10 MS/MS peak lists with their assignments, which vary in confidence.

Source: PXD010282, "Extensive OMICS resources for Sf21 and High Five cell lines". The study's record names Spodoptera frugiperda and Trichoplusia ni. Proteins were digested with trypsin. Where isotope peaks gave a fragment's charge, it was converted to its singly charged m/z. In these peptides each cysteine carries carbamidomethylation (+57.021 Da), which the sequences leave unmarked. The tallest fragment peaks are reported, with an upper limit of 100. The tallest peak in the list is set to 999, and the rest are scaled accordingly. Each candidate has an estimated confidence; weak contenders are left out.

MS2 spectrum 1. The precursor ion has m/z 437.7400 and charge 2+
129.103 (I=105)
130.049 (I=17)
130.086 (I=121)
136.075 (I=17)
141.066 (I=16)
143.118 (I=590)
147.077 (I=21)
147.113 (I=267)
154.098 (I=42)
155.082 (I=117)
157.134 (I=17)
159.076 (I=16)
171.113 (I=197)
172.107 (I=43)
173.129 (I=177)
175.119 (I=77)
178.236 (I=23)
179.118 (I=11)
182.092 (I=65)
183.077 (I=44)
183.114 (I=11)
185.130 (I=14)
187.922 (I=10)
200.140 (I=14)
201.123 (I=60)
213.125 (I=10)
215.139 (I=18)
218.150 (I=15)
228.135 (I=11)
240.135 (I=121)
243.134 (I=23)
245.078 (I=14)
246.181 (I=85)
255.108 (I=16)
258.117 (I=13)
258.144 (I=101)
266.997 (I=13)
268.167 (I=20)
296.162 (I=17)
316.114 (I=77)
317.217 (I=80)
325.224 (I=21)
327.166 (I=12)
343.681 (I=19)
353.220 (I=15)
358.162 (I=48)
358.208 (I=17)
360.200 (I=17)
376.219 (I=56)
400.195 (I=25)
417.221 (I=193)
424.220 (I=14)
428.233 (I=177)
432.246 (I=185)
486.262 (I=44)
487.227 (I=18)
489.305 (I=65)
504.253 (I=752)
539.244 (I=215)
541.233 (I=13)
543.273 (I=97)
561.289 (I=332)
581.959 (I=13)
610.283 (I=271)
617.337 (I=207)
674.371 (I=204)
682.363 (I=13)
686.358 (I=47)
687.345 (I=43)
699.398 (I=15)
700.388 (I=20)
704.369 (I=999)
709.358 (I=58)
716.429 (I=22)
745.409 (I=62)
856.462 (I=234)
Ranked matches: {"GISLSGGQR": "strong"}
Explained intensity: 50%
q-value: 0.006
Assignments:
143.118 a2
171.113 b2
173.129 internal-IS-CO
175.119 y1
183.114 internal-IS-H2O
201.123 internal-IS
240.135 b3-H2O
258.144 b3
343.681 y7-H2O^2+
353.220 b4-H2O
360.200 y3
400.195 y4-NH3
417.221 y4
487.227 y5-NH3
504.253 y5
617.337 y6
686.358 y7-H2O
687.345 y7-NH3
704.369 y7

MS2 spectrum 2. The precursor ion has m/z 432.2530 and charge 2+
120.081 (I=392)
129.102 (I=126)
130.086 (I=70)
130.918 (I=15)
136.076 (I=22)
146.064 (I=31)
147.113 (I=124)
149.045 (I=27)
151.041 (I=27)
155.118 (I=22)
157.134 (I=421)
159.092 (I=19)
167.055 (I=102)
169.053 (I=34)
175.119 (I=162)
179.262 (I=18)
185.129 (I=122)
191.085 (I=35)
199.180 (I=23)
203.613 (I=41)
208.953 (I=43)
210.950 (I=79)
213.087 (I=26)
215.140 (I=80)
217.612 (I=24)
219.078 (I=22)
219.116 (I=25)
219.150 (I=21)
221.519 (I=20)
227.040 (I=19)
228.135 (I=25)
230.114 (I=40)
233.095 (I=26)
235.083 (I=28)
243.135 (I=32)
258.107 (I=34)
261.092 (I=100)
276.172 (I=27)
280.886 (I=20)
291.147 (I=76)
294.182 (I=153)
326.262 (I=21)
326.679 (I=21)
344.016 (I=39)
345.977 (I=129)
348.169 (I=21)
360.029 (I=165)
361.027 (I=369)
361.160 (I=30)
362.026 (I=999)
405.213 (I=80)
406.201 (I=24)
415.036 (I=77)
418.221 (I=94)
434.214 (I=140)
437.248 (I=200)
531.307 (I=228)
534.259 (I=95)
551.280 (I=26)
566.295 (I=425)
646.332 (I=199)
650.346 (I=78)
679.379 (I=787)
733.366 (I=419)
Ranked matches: unidentified

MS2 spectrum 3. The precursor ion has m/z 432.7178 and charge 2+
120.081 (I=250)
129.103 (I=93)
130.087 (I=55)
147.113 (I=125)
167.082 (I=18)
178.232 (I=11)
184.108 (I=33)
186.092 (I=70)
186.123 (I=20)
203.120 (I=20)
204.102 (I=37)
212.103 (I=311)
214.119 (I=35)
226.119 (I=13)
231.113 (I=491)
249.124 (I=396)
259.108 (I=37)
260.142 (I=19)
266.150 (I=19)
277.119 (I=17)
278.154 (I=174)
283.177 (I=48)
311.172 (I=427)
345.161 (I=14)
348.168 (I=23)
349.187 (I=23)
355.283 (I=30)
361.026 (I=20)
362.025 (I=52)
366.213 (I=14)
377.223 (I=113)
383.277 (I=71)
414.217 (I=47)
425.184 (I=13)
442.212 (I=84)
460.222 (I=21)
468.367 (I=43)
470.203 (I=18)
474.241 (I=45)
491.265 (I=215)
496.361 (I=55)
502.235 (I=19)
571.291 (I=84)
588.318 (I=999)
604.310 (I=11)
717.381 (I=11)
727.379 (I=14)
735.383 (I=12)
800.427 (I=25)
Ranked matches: {"EFPNVMK": "very strong"}
Explained intensity: 75%
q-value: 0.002
From protein: 25S rRNA (Cytosine-C(5))-methyltransferase nop2 (LOC113505801, A0A7E5WUC3)
Assignments:
120.081 immonium F
129.103 y1-H2O
130.087 y1-NH3
147.113 y1
184.108 internal-PN-CO
186.123 internal-NV-CO
212.103 internal-PN
214.119 internal-NV
249.124 a2
259.108 b2-H2O
260.142 y2-H2O
277.119 b2
278.154 y2
311.172 internal-PNV
345.161 internal-NVM
377.223 y3
442.212 internal-PNVM
470.203 b4-H2O
474.241 y4-NH3
491.265 y4
571.291 y5-NH3
588.318 y5
735.383 y6

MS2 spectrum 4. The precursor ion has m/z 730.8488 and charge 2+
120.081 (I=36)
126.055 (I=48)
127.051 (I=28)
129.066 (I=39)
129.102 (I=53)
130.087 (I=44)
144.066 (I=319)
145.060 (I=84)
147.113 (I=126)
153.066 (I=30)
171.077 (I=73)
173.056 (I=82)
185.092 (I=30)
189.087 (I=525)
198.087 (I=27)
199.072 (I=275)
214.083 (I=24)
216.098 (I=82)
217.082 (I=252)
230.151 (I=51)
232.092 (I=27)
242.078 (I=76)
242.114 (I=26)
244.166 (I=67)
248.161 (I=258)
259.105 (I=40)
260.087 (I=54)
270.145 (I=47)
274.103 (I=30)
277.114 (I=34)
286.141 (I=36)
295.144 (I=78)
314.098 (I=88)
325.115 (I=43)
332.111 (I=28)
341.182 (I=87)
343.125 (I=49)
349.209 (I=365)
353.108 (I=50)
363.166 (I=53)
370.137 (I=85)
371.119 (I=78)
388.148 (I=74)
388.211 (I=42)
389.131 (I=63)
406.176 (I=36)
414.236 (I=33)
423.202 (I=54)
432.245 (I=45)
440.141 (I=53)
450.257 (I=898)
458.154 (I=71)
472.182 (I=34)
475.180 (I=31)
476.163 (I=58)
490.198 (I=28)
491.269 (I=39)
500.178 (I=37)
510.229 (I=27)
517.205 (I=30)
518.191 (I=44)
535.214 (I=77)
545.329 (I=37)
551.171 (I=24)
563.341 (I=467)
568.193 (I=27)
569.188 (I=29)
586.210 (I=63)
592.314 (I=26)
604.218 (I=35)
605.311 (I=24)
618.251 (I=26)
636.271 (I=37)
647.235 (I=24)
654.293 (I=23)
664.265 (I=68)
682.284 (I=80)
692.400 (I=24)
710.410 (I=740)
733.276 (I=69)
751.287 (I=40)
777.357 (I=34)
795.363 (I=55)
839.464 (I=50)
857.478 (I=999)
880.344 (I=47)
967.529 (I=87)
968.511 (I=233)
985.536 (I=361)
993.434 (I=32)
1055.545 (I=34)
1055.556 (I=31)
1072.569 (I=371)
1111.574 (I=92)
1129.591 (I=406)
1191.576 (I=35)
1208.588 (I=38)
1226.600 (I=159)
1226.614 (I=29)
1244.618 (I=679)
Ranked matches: not identified

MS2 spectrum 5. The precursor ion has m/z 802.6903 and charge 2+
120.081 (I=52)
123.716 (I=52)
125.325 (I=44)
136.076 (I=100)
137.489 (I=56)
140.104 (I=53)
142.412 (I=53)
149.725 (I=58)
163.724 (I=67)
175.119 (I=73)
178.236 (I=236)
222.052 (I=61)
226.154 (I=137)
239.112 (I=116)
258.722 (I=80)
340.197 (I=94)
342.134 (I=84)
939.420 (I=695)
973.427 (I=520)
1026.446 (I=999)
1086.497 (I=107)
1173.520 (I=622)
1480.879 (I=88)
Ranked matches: not identified

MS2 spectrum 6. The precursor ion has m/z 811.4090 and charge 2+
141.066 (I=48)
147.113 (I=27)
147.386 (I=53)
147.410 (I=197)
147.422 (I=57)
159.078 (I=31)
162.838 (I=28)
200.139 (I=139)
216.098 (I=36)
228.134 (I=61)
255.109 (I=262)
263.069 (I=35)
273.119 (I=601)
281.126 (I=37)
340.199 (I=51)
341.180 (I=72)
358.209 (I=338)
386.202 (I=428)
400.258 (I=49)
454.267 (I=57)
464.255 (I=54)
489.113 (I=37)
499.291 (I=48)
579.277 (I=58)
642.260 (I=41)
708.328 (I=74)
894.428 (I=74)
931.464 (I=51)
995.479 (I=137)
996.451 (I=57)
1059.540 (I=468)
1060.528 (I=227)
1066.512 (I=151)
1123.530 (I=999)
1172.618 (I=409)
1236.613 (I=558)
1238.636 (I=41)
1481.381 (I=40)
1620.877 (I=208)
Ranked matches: unknown

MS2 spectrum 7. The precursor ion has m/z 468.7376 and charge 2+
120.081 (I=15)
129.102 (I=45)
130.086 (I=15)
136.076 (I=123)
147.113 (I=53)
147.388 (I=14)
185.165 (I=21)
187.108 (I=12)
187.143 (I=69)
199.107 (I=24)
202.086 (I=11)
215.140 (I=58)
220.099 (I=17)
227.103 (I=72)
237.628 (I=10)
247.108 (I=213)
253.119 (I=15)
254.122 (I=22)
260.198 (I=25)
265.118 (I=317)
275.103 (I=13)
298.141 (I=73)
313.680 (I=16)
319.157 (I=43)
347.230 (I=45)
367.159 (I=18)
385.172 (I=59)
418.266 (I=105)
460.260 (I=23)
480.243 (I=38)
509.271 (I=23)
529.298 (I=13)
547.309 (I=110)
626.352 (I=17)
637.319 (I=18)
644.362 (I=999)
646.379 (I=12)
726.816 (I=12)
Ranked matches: {"EYPEASLK": "very strong"}
Explained intensity: 76%
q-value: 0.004
Assignments:
129.102 y1-H2O
130.086 y1-NH3
136.076 immonium Y
147.113 y1
199.107 internal-PE-CO
227.103 internal-PE
260.198 y2
265.118 a2
275.103 b2-H2O
298.141 internal-PEA
313.680 y6-H2O^2+
347.230 y3
385.172 internal-PEAS
418.266 y4
529.298 y5-H2O
547.309 y5
626.352 y6-H2O
644.362 y6

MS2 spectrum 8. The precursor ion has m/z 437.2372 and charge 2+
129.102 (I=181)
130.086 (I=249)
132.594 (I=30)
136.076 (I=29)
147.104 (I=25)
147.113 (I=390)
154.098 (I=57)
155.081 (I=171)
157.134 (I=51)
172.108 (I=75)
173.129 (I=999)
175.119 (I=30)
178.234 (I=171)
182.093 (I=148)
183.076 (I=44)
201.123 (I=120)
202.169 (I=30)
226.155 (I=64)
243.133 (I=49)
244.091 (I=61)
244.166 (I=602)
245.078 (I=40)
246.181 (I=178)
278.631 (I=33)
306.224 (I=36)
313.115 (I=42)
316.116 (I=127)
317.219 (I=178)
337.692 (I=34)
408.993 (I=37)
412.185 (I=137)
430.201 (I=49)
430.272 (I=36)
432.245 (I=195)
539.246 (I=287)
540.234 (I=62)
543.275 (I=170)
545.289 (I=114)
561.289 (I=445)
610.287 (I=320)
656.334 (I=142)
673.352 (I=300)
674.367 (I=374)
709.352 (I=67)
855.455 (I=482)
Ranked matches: unassigned

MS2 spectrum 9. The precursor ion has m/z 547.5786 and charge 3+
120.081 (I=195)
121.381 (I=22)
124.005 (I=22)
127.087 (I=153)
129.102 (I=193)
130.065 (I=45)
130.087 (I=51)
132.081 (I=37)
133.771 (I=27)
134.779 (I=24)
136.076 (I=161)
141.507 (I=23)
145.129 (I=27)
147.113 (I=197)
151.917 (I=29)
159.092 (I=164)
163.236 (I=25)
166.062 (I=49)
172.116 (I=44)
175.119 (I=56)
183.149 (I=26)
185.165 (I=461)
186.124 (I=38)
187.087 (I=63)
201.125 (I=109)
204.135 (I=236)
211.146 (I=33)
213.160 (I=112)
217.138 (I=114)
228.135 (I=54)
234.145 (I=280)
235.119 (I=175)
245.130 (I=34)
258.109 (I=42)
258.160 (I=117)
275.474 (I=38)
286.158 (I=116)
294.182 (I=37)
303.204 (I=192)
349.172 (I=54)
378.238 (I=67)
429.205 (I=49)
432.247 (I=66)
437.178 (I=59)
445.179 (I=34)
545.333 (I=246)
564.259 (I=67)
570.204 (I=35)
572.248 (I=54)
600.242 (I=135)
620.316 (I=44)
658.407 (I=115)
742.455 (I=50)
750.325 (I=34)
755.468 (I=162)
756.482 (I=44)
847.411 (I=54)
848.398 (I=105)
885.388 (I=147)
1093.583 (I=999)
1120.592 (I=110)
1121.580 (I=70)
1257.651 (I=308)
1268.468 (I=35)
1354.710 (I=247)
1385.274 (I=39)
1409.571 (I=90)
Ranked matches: no peptide assigned

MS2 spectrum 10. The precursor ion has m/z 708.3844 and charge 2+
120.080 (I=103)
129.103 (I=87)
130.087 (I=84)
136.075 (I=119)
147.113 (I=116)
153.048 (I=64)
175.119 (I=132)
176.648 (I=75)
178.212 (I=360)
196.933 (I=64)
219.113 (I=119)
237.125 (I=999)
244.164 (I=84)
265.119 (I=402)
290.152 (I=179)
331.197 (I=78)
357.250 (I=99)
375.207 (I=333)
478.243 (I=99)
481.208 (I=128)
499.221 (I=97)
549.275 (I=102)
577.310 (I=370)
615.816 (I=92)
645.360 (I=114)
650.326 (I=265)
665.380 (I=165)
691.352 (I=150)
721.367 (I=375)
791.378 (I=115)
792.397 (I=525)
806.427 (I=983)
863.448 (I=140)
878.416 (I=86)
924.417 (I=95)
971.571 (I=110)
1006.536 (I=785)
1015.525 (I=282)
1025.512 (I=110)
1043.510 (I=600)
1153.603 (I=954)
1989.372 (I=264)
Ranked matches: no reliable match